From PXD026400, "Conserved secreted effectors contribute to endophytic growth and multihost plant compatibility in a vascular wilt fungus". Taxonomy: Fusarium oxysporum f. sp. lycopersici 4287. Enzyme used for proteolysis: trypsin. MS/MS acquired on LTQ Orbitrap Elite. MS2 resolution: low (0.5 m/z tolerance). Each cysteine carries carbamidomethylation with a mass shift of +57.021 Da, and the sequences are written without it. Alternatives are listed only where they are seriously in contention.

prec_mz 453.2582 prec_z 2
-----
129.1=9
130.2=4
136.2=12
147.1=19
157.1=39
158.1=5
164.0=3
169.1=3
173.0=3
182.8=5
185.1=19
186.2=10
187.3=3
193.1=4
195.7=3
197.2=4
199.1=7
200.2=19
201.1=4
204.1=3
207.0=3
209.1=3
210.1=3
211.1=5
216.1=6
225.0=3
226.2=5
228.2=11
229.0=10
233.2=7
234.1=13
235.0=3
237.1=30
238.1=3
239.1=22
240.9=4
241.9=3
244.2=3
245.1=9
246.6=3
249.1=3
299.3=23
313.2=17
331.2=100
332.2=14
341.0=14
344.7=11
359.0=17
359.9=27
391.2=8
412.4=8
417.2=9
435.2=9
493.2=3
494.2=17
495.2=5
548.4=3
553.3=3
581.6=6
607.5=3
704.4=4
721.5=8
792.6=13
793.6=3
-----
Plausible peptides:
  LANLYPSK	99%
Formula: C42H68N10O12; Precursor mass error: +0.0 ppm; Bond coverage: 6 of 7; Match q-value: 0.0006; Protein match: Tyrosinase copper-binding domain-containing protein (FOXG_06218, A0A0J9UYA5); Protein positions: 135-142; Measured neutral mass: 904.502 Da
Ion assignments:
y1-H2O: 129.1
imm. Y: 136.2
y1: 147.1
a2: 157.1
b2: 185.1
y2-H2O: 216.1
y2: 234.1
b3: 299.3
y3-H2O: 313.2
y3: 331.2
y4: 494.2
y4 isotope: 495.2
y6-NH3: 704.4
y6: 721.5